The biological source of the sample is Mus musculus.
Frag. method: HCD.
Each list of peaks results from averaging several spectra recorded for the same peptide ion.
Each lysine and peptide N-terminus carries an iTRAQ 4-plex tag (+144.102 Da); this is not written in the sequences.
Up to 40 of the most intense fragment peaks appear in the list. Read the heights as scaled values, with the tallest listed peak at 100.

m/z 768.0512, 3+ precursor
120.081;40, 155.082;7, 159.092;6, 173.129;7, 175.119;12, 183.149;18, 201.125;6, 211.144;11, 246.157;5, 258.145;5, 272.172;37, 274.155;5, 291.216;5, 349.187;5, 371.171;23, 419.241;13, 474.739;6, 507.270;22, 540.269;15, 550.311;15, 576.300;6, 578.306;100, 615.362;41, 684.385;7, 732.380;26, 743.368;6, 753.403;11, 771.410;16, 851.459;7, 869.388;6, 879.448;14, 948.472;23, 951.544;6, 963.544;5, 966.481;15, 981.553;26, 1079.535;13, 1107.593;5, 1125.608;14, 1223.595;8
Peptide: TFGGAPGFSLGSPLSS[+79.9663]PVFPR (good, 95%)
PTMs: phosphorylation on S16
Molecular formula: C101[13C]3H157N25[15N]O31P
Cleavages seen: 12 of 20
Protein match: Desmin (Des, P31001)
Residues: 17-37
Species: Mus musculus
Order not fixed by the main ion series: F2-G4, P6-G7, L10-S12, P13-L14, S15-S16, P17-V18
Identified fragments:
  120.081 imm. F
  155.082 internal PG
  173.129 internal SL-CO
  175.119 y1
  183.149 internal PL-CO
  201.125 internal SL
  211.144 internal PL
  246.157 b1
  258.145 internal SLG
  272.172 y2
  419.241 y3
  507.270 b4
  540.269 y9++
  550.311 a5
  578.306 b5
  615.362 y5
  684.385 y6-H3PO4
  732.380 b7
  771.410 y7-H3PO4
  851.459 a8
  869.388 y7
  879.448 b8
  948.472 b9-H2O
  966.481 b9
  981.553 y9-H3PO4
  1125.608 y11-H3PO4